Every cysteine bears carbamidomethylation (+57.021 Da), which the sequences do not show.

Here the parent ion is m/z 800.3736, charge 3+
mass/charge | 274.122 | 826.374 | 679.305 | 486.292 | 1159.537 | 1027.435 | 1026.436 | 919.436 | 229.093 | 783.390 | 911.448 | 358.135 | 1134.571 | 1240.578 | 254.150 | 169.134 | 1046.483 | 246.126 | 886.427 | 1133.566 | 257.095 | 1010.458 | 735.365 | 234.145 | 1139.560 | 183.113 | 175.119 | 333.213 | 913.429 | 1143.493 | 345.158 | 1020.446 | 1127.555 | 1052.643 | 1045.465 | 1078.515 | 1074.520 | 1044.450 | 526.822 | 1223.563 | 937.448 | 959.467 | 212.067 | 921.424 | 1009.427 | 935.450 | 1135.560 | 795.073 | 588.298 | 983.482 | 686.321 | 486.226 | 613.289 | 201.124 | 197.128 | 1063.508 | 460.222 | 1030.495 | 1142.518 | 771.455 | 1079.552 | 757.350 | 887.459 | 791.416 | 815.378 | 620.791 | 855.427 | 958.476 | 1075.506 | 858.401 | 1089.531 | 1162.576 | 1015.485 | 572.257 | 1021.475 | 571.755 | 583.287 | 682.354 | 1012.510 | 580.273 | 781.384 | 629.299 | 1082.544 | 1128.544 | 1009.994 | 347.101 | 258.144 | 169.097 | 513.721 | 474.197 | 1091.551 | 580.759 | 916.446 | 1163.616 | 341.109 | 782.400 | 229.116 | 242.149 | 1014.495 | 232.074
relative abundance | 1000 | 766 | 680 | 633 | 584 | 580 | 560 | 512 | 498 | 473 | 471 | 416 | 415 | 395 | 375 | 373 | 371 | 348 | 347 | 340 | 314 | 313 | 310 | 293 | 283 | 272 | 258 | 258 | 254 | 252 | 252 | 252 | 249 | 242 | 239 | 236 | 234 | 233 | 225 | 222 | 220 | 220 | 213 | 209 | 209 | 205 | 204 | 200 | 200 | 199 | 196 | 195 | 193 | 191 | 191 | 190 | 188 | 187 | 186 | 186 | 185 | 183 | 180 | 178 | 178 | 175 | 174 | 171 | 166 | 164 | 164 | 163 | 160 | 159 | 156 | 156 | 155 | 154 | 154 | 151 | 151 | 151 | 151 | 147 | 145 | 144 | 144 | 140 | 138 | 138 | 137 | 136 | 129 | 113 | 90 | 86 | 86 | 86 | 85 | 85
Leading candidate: LCAESIKNNEPVW[Dioxidation]FGCEVSK 90%
Elemental formula: C103H159N27O35S2 | Error: +2.3 ppm | Cleavages seen: 12 of 19 | From protein: Bleomycin hydrolase (100117484, A0A7M7H9Q7) | Location: 314-333 | Organism: Nasonia vitripennis | Observed mass: 2398.099 Da | Order not shown by the fragments: L1-C2, S5-N8, G15-E17, S19-K20
Assigned peaks: y2 = 234.145, a2 = 246.126, b2 = 274.122, y3 = 333.213, b3 = 345.158, internal GCE = 347.101, internal NNE = 358.135, b4 = 474.197, internal KNNE = 486.226, y8-H2O++ = 513.721, b10-NH3++ = 571.755, y9++ = 572.257, b10++ = 580.273, y10++ = 620.791, y6 = 679.305, y7 = 826.374, b8 = 916.446, y8-H2O = 1026.436, y8-H2O isotope = 1027.435, b9 = 1030.495, y8 = 1044.450, y18++ = 1063.508, b10-NH3 = 1142.518, y9 = 1143.493, b10 = 1159.537, y10 = 1240.578

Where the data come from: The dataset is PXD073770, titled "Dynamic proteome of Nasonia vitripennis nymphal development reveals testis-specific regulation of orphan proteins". Derived from Nasonia vitripennis. Enzyme: trypsin. Acquired on Q Exactive HF.